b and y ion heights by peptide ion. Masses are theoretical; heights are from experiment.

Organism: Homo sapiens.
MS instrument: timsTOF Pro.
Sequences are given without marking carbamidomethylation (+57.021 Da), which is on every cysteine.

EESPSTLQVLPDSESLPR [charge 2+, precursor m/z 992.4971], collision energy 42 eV
272.1717 65% y2
346.1245 45% b3
443.1772 15% b4
472.2878 48% y4
530.2093 27% b5
601.3304 27% y5
631.2570 36% b6
688.3624 43% y6
744.3410 64% b7
803.3893 27% y7
872.3996 66% b8
900.4421 100% y8
971.4680 42% b9
1013.5262 67% y9
1084.5521 75% b10
1112.5946 41% y10
1240.6532 29% y11
1353.7373 29% y12
1383.6638 29% b13

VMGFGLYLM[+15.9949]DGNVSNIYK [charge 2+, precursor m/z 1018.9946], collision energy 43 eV
310.1761 100% y2
537.3031 45% y4
605.3116 41% b6
624.3351 51% y5
723.4036 48% y6
768.3749 66% b7
837.4465 21% y7
881.4590 19% b8
894.4680 17% y8
1009.4949 17% y9
1028.4944 17% b9
1156.5303 26% y10
1269.6144 38% y11
1432.6777 16% y12

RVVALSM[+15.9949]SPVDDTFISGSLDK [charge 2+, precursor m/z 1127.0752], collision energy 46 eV
355.2452 100% b3
375.2238 11% y3
462.2558 92% y4
539.3664 83% b5
606.3093 40% y6
719.3934 32% y7
773.4338 64% b7
860.4658 86% b8
866.4618 31% y8
957.5186 43% b9
967.5095 11% y9
1171.6140 38% b11
1296.6318 91% y12

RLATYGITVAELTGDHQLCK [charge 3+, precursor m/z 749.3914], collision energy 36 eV
307.1435 33% y2
343.1761 58% y5++
388.2267 57% b7++
420.2275 20% y3
429.2003 48% y7++
438.7505 51% b8++
442.2773 19% b4
479.7242 47% y8++
488.2847 53% b9++
523.8033 55% b10++
536.2662 48% y9++
548.2861 64% y4
588.3246 59% b11++
600.7875 39% y10++
605.3406 23% b5
636.3061 52% y11++
662.3621 100% b6
685.3450 38% y5
685.8403 71% y12++
695.3904 39% b13++
775.4461 46% b7
800.3719 16% y6
849.9441 45% b16++
857.3934 19% y7
876.4938 54% b8
913.9734 53% b17++
958.4411 93% y8
975.5622 59% b9
1046.5994 32% b10
1050.5308 31% b19++
1071.5251 32% y9
1175.6418 17% b11
1200.5677 20% y10
1271.6049 30% y11
1288.7260 39% b12
1370.6732 23% y12
1471.7209 33% y13

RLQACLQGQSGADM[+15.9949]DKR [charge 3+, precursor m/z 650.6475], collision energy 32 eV
303.2139 36% y2
315.1630 21% b5++
340.6552 18% y5++
371.7051 17% b6++
376.1738 34% y6++
398.2510 28% b3
404.6845 28% y7++
418.2408 3% y3
435.7343 57% b7++
448.2005 42% y8++
464.2451 19% b8++
469.2881 93% b4
512.2299 26% y9++
528.2744 15% b9++
540.7405 23% y10++
565.2762 28% y4
571.7904 15% b10++
600.3011 21% b11++
604.7698 17% y11++
629.3188 100% b5
635.8197 23% b12++
661.3119 27% y12++
680.3032 31% y5
742.4028 55% b6
751.3403 13% y6
808.3618 47% y7
870.4614 18% b7
895.3938 51% y8
897.4171 3% y16++
927.4829 22% b8
1023.4524 8% y9
1055.5415 12% b9
1080.4739 22% y10
1142.5735 6% b10
1208.5325 14% y11
1321.6165 3% y12

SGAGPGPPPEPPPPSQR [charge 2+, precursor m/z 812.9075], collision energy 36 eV
273.1194 36% b4
370.1721 51% b5
427.1936 52% b6
487.2623 49% y4
524.2463 60% b7
584.3151 39% y5
621.2991 74% b8
681.3679 23% y6
718.3519 8% b9
778.4206 100% y7
847.3945 42% b10
907.4632 30% y8
944.4472 46% b11
1041.5000 21% b12
1101.5687 25% y10
1198.6215 44% y11

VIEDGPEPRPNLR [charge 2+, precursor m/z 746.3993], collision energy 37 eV
499.2987 100% y4
514.2507 41% b5
611.3035 53% b6
740.3461 37% b7
752.4526 64% y6
993.5000 39% b9
1035.5695 10% y9
1204.5957 39% b11

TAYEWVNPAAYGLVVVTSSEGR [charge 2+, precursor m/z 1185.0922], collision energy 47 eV
448.2150 55% y4
465.1980 65% b4
636.2947 42% y6
651.2773 33% b5
735.3632 88% y7
750.3457 100% b6
834.4316 31% y8
864.3887 52% b7
933.5000 63% y9
1032.4785 43% b9
1103.6055 28% y11
1266.6688 63% y12
1505.7958 53% y15
1619.8387 31% y16